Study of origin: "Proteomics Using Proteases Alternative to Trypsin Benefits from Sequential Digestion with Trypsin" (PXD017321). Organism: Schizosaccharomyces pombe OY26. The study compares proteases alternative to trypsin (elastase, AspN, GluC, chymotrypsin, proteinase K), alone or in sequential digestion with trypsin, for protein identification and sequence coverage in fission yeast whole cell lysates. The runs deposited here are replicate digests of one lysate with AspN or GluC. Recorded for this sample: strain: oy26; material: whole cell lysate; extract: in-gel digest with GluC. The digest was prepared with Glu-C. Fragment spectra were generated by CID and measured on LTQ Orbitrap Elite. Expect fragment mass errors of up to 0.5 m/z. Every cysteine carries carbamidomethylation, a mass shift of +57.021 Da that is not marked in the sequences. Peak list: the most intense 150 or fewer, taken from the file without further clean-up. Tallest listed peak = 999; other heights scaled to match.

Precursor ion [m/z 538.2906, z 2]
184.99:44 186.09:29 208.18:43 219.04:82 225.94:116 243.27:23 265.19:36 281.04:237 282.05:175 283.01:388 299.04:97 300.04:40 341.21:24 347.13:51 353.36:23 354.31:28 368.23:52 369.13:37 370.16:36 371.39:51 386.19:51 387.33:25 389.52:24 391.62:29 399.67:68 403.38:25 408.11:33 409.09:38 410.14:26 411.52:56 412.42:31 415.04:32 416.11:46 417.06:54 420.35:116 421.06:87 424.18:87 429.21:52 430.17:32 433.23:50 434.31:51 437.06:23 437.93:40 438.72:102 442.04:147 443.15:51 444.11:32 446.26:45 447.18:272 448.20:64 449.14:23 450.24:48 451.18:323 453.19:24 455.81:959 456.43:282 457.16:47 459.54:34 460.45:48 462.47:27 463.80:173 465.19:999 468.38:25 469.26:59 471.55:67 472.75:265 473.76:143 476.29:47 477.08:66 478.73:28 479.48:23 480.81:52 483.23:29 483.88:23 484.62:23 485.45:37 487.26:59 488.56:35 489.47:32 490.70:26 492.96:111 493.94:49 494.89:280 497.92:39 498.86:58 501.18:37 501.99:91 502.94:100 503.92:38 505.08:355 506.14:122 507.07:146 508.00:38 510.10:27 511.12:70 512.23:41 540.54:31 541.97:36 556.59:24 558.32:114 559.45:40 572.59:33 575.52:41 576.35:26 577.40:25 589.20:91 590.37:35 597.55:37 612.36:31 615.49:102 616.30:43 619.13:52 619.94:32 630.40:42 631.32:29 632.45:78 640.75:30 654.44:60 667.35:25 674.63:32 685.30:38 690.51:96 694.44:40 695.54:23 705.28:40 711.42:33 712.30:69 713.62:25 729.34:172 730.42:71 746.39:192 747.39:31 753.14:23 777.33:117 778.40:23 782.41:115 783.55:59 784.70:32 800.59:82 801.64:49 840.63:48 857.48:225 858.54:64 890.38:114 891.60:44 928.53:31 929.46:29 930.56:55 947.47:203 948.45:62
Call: KGLSTAGNKAE - 0.99
Modifications: none; Molecular formula: C44H78N14O17; Calculated mass: 1074.5669 Da; Mass error: -0.3 ppm; Backbone bonds with an ion: 9 of 10
Peak annotations: b10^2+ or y10-18^2+ = 465.19, b9 = 857.48, y10 = 947.47, b8 = 729.34, y8 = 777.33, y9 = 890.38, b6 = 558.32, b3 = 299.04, y6 = 589.20, y2 = 219.04, b8 M+1 = 730.42, b8-17 = 712.30, b9 M+1 = 858.54, y10 M+1 = 948.45, b5-18 = 469.26, b5 = 487.26, b4-18 = 368.23, y3 = 347.13, b4 = 386.19, b6 M+1 = 559.45, y6 M+1 = 590.37, b10 = 928.53, y8 M+1 = 778.40